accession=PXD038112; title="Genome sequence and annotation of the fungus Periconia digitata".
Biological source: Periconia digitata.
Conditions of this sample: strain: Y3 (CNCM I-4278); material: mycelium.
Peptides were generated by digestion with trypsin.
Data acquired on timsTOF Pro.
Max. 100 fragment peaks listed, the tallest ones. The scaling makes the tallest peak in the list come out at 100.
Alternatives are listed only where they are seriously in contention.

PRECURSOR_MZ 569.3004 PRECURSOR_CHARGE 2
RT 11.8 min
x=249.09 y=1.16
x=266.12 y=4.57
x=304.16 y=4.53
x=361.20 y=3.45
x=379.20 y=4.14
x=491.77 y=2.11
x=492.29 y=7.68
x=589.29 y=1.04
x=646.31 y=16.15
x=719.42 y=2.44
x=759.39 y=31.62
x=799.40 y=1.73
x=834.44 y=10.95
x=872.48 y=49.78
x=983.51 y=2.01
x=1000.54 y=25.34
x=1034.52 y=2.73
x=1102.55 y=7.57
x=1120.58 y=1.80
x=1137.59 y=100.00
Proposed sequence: HQIIGAVDER
Est. probability: 0.99
Could also be: none
PTMs: none; Formula: C48H80N16O16; Matched intensity: 95%; Bond coverage: 7 of 9; From protein: C2 domain-containing protein (PDIGIT_LOCUS14959, A0A9W4UUL3); Organism: Periconia digitata; Order not shown by the fragments: A6-V7, E9-R10
Ions assigned: 1137.59: parent; 872.48: y8; 759.39: y7; 1000.54: y9; 646.31: y6; 834.44: b8; 492.29: b4; 266.12: b2; 304.16: y2; 379.20: b3; 361.20: b3-H2O; 719.42: b7; 491.77: y9-H2O++; 983.51: y9-NH3; 249.09: b2-NH3; 589.29: y5